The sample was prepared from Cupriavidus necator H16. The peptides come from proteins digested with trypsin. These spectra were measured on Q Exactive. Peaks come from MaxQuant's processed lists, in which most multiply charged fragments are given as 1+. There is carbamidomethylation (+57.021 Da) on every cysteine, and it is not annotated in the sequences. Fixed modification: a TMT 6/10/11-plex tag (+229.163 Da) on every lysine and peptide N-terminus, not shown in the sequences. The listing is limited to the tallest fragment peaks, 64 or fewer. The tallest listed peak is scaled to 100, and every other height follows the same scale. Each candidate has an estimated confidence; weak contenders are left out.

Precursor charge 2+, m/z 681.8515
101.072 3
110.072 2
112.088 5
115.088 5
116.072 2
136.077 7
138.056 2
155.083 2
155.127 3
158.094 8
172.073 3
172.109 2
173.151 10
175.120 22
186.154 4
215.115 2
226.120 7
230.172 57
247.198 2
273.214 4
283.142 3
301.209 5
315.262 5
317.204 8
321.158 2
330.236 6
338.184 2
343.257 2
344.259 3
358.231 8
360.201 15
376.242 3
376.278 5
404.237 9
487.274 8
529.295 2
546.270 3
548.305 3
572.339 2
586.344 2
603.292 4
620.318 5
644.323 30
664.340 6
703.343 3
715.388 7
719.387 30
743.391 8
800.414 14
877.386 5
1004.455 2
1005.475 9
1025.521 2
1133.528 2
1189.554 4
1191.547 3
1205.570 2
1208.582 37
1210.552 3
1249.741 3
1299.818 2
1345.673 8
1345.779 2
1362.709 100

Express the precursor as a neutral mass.
First m/z − 1.00728, then × 2: 1361.688 Da.

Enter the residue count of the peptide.
Number of residues: 10.

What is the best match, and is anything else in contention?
{"QGNDVGPQYR": "99%"}

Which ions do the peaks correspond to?
Imm-Q (101.072) | Imm-R-NH3 (112.088) | Imm-Y (136.077) | y1-NH3 (158.094) | y1 (175.120) | intact tag (230.172) | internal-GPQ (283.142) | y2-NH3 (321.158) | a1 (330.236) | y2 (338.184) | b1 (358.231) | y6(2+) (360.201) | b3 (529.295) | y4-NH3 (546.270) | y5-NH3 (603.292) | y5 (620.318) | b4 (644.323) | y6 (719.387) | b5 (743.391) | b6 (800.414) | y9 (1005.475) | b8 (1025.521) | p (1362.709)

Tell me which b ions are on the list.
b1, b3, b4, b5, b6 and b8.

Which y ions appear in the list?
y1, y2, y5, y6 and y9.

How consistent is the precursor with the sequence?
The m/z should be 681.8518 in theory, so the error is -0.5 ppm.

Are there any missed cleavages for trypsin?
No missed sites.